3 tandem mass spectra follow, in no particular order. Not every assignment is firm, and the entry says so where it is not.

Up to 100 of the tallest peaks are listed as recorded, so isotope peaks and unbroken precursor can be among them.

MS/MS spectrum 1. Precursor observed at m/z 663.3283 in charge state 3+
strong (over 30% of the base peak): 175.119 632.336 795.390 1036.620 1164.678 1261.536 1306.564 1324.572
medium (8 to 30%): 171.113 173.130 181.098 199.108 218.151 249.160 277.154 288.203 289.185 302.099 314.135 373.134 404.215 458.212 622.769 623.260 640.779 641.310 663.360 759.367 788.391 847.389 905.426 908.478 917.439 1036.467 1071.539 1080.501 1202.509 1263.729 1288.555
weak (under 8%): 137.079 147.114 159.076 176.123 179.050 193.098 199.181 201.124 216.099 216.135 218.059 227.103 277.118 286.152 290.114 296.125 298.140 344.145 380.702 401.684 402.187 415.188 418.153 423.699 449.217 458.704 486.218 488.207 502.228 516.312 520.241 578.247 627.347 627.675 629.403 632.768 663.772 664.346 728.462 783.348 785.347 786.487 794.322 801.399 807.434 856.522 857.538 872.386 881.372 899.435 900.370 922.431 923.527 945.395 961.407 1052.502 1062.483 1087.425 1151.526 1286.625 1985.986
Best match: ASKPEAGFEYLYLDDAAK
Certainty: 0.99
Chemical formula: C91H134N20O30
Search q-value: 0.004
Protein match: Biotin carboxylase (SMACR_09567, A0A8S8ZG96)
Species: Sordaria macrospora
Annotation: 147.114 -> y1; 218.151 -> y2; 289.185 -> y3; 404.215 -> y4; 632.336 -> y6; 795.390 -> y7; 908.478 -> y8; 1071.539 -> y9; 159.076 -> b2; 788.391 -> b8; 917.439 -> b9; 1080.501 -> b10; 201.124 -> y2-NH3; 899.435 -> b9-H2O; 1062.483 -> b10-H2O; 1052.502 -> a10; 298.140 -> int(PEA); 302.099 -> int(DDA); 344.145 -> int(LDD); 373.134 -> int(DDAA); 502.228 -> int(PEAGF)

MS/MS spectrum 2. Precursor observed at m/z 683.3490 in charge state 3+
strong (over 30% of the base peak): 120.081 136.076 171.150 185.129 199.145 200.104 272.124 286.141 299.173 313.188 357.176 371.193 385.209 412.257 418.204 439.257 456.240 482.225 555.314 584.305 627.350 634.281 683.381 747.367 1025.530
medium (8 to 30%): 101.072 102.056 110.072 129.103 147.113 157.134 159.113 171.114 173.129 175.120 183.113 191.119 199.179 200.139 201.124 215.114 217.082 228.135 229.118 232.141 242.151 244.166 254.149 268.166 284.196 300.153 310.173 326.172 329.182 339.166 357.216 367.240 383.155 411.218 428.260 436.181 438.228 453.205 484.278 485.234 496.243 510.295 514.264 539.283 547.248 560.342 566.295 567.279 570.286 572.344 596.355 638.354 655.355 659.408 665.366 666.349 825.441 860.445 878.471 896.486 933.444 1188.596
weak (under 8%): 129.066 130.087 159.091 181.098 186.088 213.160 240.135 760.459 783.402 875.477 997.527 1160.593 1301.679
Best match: LRDEIPTAEYLISEAD[Carbamidomethyl]R
Certainty: 0.60
Annotation: 175.120 -> y1; 418.204 -> y3; 547.248 -> y4; 634.281 -> y5; 747.367 -> y6; 860.445 -> y7; 514.264 -> b4; 627.350 -> b5; 896.486 -> b8; 1025.530 -> b9; 1188.596 -> b10; 1301.679 -> b11; 878.471 -> b8-H2O; 1160.593 -> a10; 102.056 -> Imm-E; 136.076 -> Imm-Y

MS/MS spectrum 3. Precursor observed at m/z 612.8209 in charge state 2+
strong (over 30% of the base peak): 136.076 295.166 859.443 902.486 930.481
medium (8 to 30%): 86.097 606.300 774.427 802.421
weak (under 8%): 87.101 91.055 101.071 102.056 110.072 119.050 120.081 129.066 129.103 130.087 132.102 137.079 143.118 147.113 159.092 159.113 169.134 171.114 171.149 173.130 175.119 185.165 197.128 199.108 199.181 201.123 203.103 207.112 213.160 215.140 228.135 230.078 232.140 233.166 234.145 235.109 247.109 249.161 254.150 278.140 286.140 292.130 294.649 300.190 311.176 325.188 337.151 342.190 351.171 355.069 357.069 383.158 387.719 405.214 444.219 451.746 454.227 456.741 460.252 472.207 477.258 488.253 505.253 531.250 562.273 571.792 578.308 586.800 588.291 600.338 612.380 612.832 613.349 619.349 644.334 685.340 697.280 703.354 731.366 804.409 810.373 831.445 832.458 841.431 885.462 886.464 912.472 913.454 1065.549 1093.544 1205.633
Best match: RGQYTPVGAYL
Certainty: 0.99
Chemical formula: C56H85N15O16
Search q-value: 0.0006
Protein match: Pyruvate carboxylase (SMACR_05967, A0A8S8ZUM7)
Species: Sordaria macrospora
Annotation: 132.102 -> y1; 295.166 -> y2; 619.349 -> y6; 342.190 -> b3; 505.253 -> b4; 606.300 -> b5; 703.354 -> b6; 802.421 -> b7; 859.443 -> b8; 930.481 -> b9; 1093.544 -> b10; 405.214 -> y4-H2O; 588.291 -> b5-H2O; 294.649 -> b5-H2O^2+; 685.340 -> b6-H2O; 841.431 -> b8-H2O; 912.472 -> b9-H2O; 913.454 -> b9-NH3; 456.741 -> b9-H2O^2+; 477.258 -> a4; 578.308 -> a5; 774.427 -> a7; 831.445 -> a8; 902.486 -> a9; 1065.549 -> a10; 129.066 -> int(GA); 169.134 -> int(PV-CO); 171.114 -> int(TP-CO); 197.128 -> int(PV); 199.108 -> int(TP); 207.112 -> int(AY-CO); 228.135 -> int(VGA); 235.109 -> int(AY); 254.150 -> int(PVG); 292.130 -> int(QY); 325.188 -> int(PVGA); 488.253 -> int(PVGAY); 86.097 -> Imm-L/I; 101.071 -> Imm-Q; 136.076 -> Imm-Y; 87.101 -> Imm-L/I isotope; 137.079 -> Imm-Y isotope

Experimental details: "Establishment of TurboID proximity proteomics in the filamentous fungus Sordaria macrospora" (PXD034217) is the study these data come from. The sample derives from Sordaria macrospora. The study establishes TurboID-based proximity labeling (BioID) in the filamentous fungus Sordaria macrospora, using the STRIPAK complex interactor SCI1 as bait. Four biological replicates of a deletion strain complemented with SCI1-TurboID and four of a control strain expressing free TurboID were biotin-boosted, and biotinylated proteins were affinity-enriched and quantified label-free. Protein digestion was performed with trypsin. What were the spectra measured on? Q Exactive HF. Fragment peaks have been charge-reduced to 1+ wherever their charge could be determined.